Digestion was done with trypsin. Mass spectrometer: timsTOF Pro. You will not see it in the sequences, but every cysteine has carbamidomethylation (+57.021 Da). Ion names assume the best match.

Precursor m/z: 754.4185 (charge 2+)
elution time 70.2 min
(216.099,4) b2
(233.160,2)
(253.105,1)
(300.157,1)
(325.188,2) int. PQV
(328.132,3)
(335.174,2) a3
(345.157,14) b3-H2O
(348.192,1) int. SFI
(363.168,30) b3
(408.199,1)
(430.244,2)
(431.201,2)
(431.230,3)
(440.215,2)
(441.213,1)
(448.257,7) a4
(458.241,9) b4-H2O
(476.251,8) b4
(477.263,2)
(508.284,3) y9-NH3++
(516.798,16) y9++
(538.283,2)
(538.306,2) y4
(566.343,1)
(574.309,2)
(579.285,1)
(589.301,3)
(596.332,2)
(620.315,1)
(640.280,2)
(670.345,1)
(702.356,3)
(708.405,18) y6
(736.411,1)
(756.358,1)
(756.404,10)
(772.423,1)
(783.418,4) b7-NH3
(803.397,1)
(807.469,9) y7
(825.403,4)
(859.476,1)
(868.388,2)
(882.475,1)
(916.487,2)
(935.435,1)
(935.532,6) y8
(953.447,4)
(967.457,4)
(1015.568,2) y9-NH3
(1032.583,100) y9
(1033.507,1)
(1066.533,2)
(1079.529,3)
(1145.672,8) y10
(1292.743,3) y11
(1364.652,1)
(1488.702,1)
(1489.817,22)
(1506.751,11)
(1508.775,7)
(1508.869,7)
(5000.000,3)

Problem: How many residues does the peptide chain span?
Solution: Length: 13 residues.

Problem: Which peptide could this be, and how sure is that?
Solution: QSFIPQVGLTYVR
How sure: near certain, 99%
Lower-ranked matches: none found

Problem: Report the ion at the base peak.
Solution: That peak, m/z 1032.583, is y9: the last 9 residues (PQVGLTYVR), charge 1+.

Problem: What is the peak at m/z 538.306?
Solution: The peak at m/z 538.306 is y4: the last 4 residues (TYVR), charge 1+.